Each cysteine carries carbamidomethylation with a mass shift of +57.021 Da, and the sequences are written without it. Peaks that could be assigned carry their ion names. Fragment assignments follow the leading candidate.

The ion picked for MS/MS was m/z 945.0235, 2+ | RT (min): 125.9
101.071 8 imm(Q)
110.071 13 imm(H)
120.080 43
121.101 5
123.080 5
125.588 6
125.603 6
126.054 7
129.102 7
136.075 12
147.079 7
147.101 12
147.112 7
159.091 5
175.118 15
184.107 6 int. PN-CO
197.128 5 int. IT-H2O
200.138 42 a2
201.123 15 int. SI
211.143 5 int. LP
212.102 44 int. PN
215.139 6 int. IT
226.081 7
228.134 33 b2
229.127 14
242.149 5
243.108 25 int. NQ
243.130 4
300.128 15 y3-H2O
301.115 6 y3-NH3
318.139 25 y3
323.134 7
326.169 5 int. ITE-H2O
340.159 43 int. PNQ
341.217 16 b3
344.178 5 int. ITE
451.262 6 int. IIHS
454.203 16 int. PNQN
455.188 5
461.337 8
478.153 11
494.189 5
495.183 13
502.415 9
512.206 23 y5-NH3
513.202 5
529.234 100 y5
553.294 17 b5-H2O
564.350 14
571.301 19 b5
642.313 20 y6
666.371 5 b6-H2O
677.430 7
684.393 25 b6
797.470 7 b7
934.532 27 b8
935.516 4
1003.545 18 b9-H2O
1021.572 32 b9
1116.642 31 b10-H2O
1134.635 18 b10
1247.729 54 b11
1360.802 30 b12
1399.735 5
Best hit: NIITEIIHSILLPNQNG, 99%
Chemical formula: C84H141N23O26; Calculated mass: 1888.0418 Da; Mass error: -5.0 ppm; Explained intensity: 74%; Cleavages seen: 11 of 16; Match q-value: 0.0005

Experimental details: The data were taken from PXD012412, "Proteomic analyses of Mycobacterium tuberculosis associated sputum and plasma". Organisms in this study: Mycobacterium tuberculosis and Homo sapiens. The sample: extract: FASP tryptic digest. The digest was prepared with trypsin. Which instrument and fragmentation? Q Exactive and HCD.